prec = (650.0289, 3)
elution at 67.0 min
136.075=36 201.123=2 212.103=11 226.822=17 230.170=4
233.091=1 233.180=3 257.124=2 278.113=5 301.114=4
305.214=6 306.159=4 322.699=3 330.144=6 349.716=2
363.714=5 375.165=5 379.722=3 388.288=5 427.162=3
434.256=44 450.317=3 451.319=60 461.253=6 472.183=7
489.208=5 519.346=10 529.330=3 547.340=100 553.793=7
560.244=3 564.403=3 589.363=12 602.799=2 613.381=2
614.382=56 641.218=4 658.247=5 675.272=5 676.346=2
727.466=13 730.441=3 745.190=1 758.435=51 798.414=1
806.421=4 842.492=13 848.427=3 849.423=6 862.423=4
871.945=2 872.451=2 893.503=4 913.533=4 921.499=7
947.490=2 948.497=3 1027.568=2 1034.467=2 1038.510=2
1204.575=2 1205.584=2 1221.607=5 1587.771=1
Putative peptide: [TMTpro]-EIPNYNADLYK[TMTpro]
Reliability: near certain
Molecular formula: C77[13C]14H140N16[15N]4O26; Calculated mass: 1947.0599 Da; Precursor mass error: +2.6 ppm; Protein's organism: Bdellovibrio bacteriovorus; Observed mass: 1947.065 Da
Ions assigned:
y1 451.32
y2 614.38
y3 727.47
y4 842.49
y5 913.53
y6 1027.57
b1 434.26
b2 547.34
b4 758.44
b5 921.50
b8 1221.61
b2-18 529.33
b8-17 1204.58
a2 519.35
a4 730.44
a5 893.50
internal-PN 212.10
internal-NY 278.11
internal-NAD 301.11
internal-PNY 375.17
internal-PNYN 489.21
internal-PNYNA 560.24
internal-PNYNAD 675.27
Y immonium 136.08
whole tag 305.21
b8-17 M+1 1205.58
Probable co-eluting peptide: [TMTpro]-GLNHEFK[TMTpro]EGDWAVAEMR (4+, m/z 650.09): y2 306.16, b3 589.36, y6 676.35, y7 862.42, y9 1034.47

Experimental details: The sample originates from Bdellovibrio bacteriovorus HD100. Experimental condition: strain: HD100 and K-12 MG1655; material: cell pellet; genotype: wild type; medium: Ca/HEPES buffer. Proteolysis was carried out with trypsin. Spectra were acquired on Orbitrap Fusion Lumos.